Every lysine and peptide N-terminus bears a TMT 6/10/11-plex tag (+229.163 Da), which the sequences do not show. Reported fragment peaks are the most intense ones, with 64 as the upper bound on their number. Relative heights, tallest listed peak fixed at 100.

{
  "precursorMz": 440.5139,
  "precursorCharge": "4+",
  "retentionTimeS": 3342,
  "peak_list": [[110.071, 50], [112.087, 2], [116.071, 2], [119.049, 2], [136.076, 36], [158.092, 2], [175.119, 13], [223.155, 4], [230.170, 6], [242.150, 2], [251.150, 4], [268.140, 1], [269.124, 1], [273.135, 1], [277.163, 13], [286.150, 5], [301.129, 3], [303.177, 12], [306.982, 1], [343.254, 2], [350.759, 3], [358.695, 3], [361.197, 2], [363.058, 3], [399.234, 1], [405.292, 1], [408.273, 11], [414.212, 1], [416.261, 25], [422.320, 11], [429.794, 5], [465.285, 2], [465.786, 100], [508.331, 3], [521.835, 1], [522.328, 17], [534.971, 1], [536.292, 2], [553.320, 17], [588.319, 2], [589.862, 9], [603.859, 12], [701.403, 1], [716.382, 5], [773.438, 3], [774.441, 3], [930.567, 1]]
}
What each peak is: 110.071 imm(H) | 112.087 imm(R-NH3) | 136.076 imm(Y) | 158.092 y(1)-NH3 | 175.119 y(1) | 223.155 int HI-CO | 230.170 intact tag | 242.150 int IQ | 251.150 int HI | 273.135 int YH-CO | 277.163 y(4)++ | 286.150 y(2)-NH3 | 301.129 int YH | 303.177 y(2) | 343.254 b(1) | 350.759 b(2)++ | 358.695 y(5)++ | 399.234 y(3)-NH3 | 408.273 b(3)++ | 414.212 int IYH | 416.261 y(3) | 465.786 b(4)++ | 522.328 b(5)++ | 536.292 y(4)-NH3 | 553.320 y(4) | 588.319 int KDD | 603.859 b(6)++ | 701.403 int KDDI | 716.382 y(5) | 930.567 b(4)
Interpretation: IKDDIYHIQR
Chance of being right: 99%
Theoretical neutral mass: 1758.0194 Da; Intensity explained: 87%; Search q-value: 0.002; Residues the ladder does not order: none

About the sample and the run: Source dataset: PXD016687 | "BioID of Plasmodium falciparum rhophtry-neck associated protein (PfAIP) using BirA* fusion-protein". Sampled organism(s): Plasmodium falciparum. The sample: material: schizont-infected erythrocytes; genotype: PfAIP-2xFKBP-GFP with mCherry-FRB-BirA* ligase; extract: streptavidin enrichment of biotinylated proteins; method: TMT labelling, nanoLC-MS/MS Q Exactive Plus, positive DDA; mixed samples: rapalog-treated and untreated. The digesting enzyme was trypsin.